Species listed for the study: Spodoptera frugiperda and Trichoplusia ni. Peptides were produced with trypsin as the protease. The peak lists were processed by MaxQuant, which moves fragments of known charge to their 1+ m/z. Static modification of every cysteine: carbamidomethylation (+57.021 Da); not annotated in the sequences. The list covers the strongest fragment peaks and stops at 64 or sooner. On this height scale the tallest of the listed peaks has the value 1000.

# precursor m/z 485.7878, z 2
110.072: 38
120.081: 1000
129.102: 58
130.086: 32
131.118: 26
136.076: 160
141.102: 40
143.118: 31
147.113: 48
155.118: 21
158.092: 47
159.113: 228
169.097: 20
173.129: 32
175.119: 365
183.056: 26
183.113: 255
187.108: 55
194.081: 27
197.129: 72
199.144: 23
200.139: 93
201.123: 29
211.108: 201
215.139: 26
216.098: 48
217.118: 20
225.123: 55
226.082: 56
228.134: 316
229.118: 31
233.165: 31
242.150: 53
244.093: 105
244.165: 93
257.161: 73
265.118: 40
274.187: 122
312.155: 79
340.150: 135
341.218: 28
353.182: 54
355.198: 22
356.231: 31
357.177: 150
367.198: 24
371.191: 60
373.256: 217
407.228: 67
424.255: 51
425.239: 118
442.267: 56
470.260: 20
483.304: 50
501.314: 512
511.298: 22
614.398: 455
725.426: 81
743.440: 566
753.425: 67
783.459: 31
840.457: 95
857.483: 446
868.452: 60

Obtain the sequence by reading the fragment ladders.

A precursor at m/z 485.7878 with charge 2+ means a neutral mass of 969.561 Da.

Here is the y series, read from the C-terminus and starting from water plus a proton (19.018):
y1 175.119: +156.101 = R
y2 274.187: +99.068 = V
y3 373.256: +99.069 = V
y4 501.314: +128.058 = Q
y5 614.398: +113.084 = L/I
y6 743.440: +129.042 = E
y7 857.483: +114.043 = N
Delta (MH+ - last y): 113.09 = L/I

b series | from N-terminus | start H+ (1.007):
b2 228.134: +227.127 = perhaps A + R, or L/I + N, or Q + V (order unknown)
b3 357.177: +129.043 = E
b4 470.260: +113.083 = L/I

The peptide assignment is LNELQVVR, for which the calculated mass is 969.561 Da. The mass differences alone cannot distinguish L from I.

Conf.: confident
Fragment assignments: 175.12 y1; 274.19 y2; 373.26 y3; 501.31 y4; 614.40 y5; 743.44 y6; 857.48 y7; 228.13 b2; 357.18 b3; 470.26 b4; 158.09 y1-NH3; 257.16 y2-NH3; 356.23 y3-NH3; 483.30 y4-H2O; 725.43 y6-H2O; 840.46 y7-NH3; 211.11 b2-NH3; 340.15 b3-NH3; 200.14 a2; 442.27 a4; 199.14 VV internal; 216.10 NE-CO internal; 226.08 NE-H2O internal; 242.15 LQ internal; 244.09 NE internal; 341.22 LQV internal; 353.18 ELQ-H2O internal; 371.19 ELQ internal